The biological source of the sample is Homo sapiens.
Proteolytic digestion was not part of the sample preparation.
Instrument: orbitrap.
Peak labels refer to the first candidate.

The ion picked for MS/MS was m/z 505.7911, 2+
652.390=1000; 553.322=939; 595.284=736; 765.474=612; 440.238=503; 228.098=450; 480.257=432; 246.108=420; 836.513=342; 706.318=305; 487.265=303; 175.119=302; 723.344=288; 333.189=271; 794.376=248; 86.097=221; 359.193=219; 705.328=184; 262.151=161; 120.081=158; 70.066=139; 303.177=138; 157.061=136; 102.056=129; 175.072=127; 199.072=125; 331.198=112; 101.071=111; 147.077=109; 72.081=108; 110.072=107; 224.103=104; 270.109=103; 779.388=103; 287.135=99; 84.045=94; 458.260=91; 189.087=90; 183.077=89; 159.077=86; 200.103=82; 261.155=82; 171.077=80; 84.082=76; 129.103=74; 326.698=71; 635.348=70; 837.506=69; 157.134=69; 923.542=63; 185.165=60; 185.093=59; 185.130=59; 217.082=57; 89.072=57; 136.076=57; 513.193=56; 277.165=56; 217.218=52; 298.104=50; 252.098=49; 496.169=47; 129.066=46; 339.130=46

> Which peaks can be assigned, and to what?
652.39 [y5], 553.32 [y4], 765.47 [y6], 440.24 [y3], 228.10 [b3-H2O], 246.11 [b3], 836.51 [y7], 175.12 [y1], 86.10 [immonium L/I], 359.19 [b4], 303.18 [y2], 157.06 [b2-H2O], 175.07 [b2], 331.20 [a4], 101.07 [immonium Q], 147.08 [a2], 72.08 [immonium V], 110.07 [immonium H], 84.05 [immonium Q-NH3], 458.26 [b5], 159.08 [internal SA], 326.70 [y5^2+], 157.13 [internal AL-CO], 923.54 [y8], 185.13 [internal AL], 277.17 [y4^2+]

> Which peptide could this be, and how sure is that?
SSALVIHQR (99%)
Probable co-eluting peptide: ESAQDFASR/2 at m/z 505.73, with 217.08 [b2], 262.15 [y2], 333.19 [y3], 480.26 [y4], 595.28 [y5], 723.34 [y6], 794.38 [y7]